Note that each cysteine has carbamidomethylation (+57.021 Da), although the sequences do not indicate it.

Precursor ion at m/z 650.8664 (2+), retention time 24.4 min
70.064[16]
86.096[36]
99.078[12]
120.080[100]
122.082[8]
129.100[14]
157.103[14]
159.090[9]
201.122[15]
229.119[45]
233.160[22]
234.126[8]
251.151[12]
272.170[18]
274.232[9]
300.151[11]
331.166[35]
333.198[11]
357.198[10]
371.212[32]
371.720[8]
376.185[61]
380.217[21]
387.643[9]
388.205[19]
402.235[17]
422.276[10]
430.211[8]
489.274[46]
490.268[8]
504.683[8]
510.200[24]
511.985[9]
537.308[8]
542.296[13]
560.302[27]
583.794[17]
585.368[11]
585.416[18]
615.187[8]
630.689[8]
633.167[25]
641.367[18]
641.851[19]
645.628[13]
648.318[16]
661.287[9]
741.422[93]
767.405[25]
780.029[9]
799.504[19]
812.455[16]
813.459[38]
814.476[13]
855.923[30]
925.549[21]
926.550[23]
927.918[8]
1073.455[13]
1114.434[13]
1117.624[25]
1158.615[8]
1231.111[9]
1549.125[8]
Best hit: DLFLAPSTLAPR
Posterior probability: 90%
Mods: none
Elemental formula: C60H97N15O17
Mass error: -0.3 ppm
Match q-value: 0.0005
Residues whose order the peaks leave open: D1-L2, P6-A10, P11-R12
Peak labels:
272.170	y2+
741.422	y7+
371.212	y7++
812.455	y8+
925.549	y9+
229.119	b2+
376.185	b3+
489.274	b4+
560.302	b5+
542.296	b5-H2O+
201.122	a2+
641.851	precursor-H2O++
70.064	imm. P
86.096	imm. L/I
120.080	imm. F
926.550	y9+ isotope

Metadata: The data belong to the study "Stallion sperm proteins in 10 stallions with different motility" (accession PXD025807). Derived from Equus caballus. The sample: material: spermatozoa; method: reversed-phase UHPLC, positive ESI, Q-TOF, auto MS/MS, label-free. Peptides were generated by digestion with trypsin. Fragmentation technique: CID.